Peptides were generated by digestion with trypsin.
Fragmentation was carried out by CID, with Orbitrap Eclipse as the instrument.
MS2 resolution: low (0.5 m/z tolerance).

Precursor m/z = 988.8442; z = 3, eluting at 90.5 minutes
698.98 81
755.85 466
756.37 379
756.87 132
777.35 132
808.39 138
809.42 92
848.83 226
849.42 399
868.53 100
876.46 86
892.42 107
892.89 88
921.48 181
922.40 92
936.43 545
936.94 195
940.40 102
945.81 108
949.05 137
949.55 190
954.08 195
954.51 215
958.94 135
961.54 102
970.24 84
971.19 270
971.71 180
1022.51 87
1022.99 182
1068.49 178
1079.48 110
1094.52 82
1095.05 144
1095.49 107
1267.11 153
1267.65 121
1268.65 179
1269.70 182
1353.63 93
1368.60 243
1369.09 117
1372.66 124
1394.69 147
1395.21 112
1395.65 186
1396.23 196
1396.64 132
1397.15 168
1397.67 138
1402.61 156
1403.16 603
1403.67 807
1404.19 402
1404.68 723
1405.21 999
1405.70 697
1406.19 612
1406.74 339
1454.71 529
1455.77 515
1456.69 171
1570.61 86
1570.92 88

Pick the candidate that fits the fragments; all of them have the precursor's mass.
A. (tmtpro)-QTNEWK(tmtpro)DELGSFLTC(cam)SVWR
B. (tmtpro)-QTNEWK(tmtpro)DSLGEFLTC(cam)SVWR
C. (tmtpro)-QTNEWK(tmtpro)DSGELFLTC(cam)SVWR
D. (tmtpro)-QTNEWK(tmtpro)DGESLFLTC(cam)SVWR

Pick D, (tmtpro)-QTNEWK(tmtpro)DGESLFLTC(cam)SVWR.

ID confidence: very high
Peak annotations:
1454.71,y12
1455.77,y12 isotope
755.85,b7^2+
849.42,b9^2+
1395.65,b6 or b18^2+
1022.99,b12^2+
921.48,y7
1268.65,y10
1068.49,y8
1267.11,y18^2+
1095.05,y15^2+
1397.67,y11
808.39,y6
949.05,b11^2+
777.35,b4
892.42,b10^2+
922.40,y7 isotope
809.42,y6 isotope